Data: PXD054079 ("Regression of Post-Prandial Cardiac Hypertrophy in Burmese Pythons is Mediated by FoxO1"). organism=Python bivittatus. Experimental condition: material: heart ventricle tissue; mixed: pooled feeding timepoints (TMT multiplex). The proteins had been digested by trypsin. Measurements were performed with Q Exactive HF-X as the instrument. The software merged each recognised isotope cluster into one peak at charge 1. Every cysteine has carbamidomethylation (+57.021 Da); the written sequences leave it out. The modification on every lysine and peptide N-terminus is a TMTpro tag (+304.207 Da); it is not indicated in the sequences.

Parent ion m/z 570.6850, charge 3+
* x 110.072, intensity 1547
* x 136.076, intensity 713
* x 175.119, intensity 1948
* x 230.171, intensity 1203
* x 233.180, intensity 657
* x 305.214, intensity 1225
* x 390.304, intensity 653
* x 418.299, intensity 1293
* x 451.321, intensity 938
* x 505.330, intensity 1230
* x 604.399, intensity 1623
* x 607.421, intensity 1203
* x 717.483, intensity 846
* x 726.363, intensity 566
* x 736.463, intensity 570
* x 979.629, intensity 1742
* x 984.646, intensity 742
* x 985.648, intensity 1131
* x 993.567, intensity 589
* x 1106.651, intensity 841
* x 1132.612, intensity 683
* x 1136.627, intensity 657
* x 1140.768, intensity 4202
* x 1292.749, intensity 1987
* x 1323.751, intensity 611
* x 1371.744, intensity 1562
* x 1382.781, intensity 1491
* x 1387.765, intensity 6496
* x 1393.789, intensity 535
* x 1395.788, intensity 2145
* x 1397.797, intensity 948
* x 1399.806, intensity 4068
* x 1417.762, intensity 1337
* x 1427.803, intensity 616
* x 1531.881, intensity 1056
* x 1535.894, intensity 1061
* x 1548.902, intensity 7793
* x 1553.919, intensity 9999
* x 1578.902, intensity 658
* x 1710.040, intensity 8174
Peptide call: ISVLQEEKR 99%
Calculated mass: 1709.0333 Da; Precursor mass error: -0.1 ppm; Matched intensity: 29%; Backbone bonds with an ion: 7 of 8; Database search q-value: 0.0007; Residues the ladder does not order: Q5-E6
Labelled peaks:
mz,ion
175.119,y1
305.214,whole tag
390.304,a1
418.299,b1
505.330,b2
604.399,b3
607.421,y2
717.483,b4
736.463,y3
993.567,y5
1106.651,y6
1292.749,y8
1710.040,precursor